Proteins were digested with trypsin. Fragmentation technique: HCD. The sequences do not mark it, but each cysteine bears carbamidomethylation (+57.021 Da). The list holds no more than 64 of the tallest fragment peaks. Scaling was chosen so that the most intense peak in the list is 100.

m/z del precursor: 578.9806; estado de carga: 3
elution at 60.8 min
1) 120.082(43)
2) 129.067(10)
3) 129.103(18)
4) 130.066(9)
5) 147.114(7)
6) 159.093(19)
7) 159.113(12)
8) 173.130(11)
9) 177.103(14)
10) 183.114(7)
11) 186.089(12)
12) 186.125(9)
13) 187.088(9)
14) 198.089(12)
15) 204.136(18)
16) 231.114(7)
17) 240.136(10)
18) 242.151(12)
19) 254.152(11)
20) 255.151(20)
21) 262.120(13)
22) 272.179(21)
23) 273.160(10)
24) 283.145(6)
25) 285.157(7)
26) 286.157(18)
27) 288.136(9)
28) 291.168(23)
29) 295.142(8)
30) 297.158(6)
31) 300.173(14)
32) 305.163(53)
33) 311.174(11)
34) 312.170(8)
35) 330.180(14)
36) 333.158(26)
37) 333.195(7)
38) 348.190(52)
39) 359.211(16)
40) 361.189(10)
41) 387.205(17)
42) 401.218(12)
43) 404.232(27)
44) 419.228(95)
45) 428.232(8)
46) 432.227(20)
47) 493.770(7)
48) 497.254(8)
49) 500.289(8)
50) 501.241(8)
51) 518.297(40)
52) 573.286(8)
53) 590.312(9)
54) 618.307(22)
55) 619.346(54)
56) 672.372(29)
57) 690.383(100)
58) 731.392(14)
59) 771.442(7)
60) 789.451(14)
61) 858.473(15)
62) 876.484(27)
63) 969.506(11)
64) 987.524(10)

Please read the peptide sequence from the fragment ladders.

Precursor neutral mass is 1733.920 Da (m/z 578.9806, charge state 3+).

The y ions, taken from the C-terminus, build up from water plus a proton (19.018):
y1 147.114: +128.096 = K
y2 204.136: +57.022 = G
y3 291.168: +87.032 = S
y4 348.190: +57.022 = G
y5 419.228: +71.038 = A
y6 518.297: +99.069 = V
y7 619.346: +101.049 = T
y8 690.383: +71.037 = A
y9 789.451: +99.068 = V
y10 876.484: +87.033 = S
End of the y ladder to MH+: 858.44 = a stretch of undetermined residues

The b series is read from the N-terminus and starts from a proton (1.007):
b? 129.067: +128.060 = possibly Q, or A + G
b? 186.089: +57.022 = G
b? 333.158: +147.069 = F
b? 432.227: +99.069 = V
b? 618.307: +186.080 = W
b? 731.392: +113.085 = L/I

Between the cleavages of b 731.392 and y 876.484, by the precursor mass: 128.06 = Q

Result: (128.060 Da)GFVWLQSVATVAGSGK, incomplete where a mass is shown. L is written for L/I.

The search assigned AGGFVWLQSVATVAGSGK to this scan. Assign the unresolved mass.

AG accounts for the 128.060 gap (calc. 128.059).
The whole peptide comes to 1733.910 Da, against 1733.920 measured.

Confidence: 99%
Fragment matches:
120.082 Imm-F
129.067 b2
129.103 y1-H2O
147.114 y1
159.093 Imm-W
186.089 b3
186.125 y2-H2O
204.136 y2
242.151 int(LQ)
262.120 int(GGF)
272.179 int(WL-CO)
273.160 y3-H2O
286.157 int(VW)
291.168 y3
300.173 int(WL)
305.163 a4
330.180 y4-H2O
333.158 b4
348.190 y4
361.189 int(GGFV)
401.218 y5-H2O
404.232 a5
419.228 y5
428.232 int(WLQ)
432.227 b5
493.770 y11-H2O++
500.289 y6-H2O
518.297 y6
590.312 a6
618.307 b6
619.346 y7
672.372 y8-H2O
690.383 y8
731.392 b7
771.442 y9-H2O
789.451 y9
858.473 y10-H2O
876.484 y10
987.524 y11-NH3